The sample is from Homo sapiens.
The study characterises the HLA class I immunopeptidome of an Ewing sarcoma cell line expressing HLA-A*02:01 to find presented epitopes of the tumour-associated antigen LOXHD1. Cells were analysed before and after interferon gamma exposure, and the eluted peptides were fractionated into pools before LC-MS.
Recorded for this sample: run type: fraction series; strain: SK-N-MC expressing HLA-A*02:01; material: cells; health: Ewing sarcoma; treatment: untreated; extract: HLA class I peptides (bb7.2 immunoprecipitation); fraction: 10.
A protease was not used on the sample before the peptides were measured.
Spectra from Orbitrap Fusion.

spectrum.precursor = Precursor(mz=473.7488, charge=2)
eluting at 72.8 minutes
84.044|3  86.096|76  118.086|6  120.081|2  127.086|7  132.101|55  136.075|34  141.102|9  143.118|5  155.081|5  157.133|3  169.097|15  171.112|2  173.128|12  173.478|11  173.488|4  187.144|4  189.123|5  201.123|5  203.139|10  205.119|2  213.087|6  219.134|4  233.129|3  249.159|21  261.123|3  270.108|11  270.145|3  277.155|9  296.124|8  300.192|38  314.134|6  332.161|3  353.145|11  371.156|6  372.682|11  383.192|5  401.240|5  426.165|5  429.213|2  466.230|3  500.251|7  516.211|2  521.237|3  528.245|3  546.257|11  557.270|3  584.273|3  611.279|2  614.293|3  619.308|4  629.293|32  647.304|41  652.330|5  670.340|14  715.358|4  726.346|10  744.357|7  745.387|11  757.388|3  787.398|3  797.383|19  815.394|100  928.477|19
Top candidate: YLGPDTPAL, 0.75; YIGPDTPAL, 0.20
Precursor neutral mass: 945.483 Da
What each peak is, assuming the first: 132.101: y1, 203.139: y2, 300.192: y3, 401.240: y4, 670.340: y7, 277.155: b2, 546.257: b5, 647.304: b6, 744.357: b7, 815.394: b8, 652.330: y7-H2O, 528.245: b5-H2O, 629.293: b6-H2O, 726.346: b7-H2O, 797.383: b8-H2O, 249.159: a2, 619.308: a6, 787.398: a8, 127.086: int(GP-CO), 141.102: int(PA-CO), 143.118: int(LG-CO), 155.081: int(GP), 169.097: int(PA), 171.112: int(LG), 213.087: int(PD), 270.108: int(GPD), 270.145: int(TPA), 296.124: int(PDT-H2O), 314.134: int(PDT), 371.156: int(GPDT), 383.192: int(LGPD), 86.096: immonium L/I, 136.075: immonium Y